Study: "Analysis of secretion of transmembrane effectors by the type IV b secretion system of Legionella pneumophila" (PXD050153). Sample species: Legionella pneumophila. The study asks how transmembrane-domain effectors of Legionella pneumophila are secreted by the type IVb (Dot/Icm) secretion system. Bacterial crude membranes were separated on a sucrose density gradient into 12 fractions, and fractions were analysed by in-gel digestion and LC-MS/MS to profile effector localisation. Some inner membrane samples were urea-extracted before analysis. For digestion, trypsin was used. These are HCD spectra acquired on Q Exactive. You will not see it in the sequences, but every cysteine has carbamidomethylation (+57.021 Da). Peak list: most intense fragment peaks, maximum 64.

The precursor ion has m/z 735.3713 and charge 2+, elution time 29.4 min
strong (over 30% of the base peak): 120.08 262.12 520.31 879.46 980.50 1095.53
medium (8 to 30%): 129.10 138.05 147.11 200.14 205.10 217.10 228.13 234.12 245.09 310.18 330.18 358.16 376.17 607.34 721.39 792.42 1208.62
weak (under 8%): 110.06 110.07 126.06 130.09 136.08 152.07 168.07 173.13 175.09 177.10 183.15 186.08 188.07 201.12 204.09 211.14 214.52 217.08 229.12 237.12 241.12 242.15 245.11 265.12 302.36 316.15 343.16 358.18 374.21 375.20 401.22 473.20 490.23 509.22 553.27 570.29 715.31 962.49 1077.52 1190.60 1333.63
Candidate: FNLDTSANSPLYK, 0.99
Modified residues: none
Elemental formula: C66H100N16O22
Backbone bonds with an ion: 10 of 12
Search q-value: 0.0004
Residues the ladder does not order: F1-N2, P10-L11
Fragment ions: F immonium 120.08, y1-18 129.10, y1-17 130.09, Y immonium 136.08, y1 147.11, internal PL-28 183.15, internal NL-28 200.14, internal LD-28 201.12, internal PL 211.14, internal DT 217.08, internal NL 228.13, internal LD 229.12, a2 234.12, b2-17 245.09, b2 262.12, y2 310.18, internal NLD 343.16, b3-17 358.18, internal PLY 374.21, b3 375.20, b4-17 473.20, b4 490.23, y4 520.31, y5 607.34, y6 721.39, y7 792.42, y8 879.46, y9-18 962.49, y9 980.50, y10-18 1077.52, y10 1095.53, y11-18 1190.60, y11 1208.62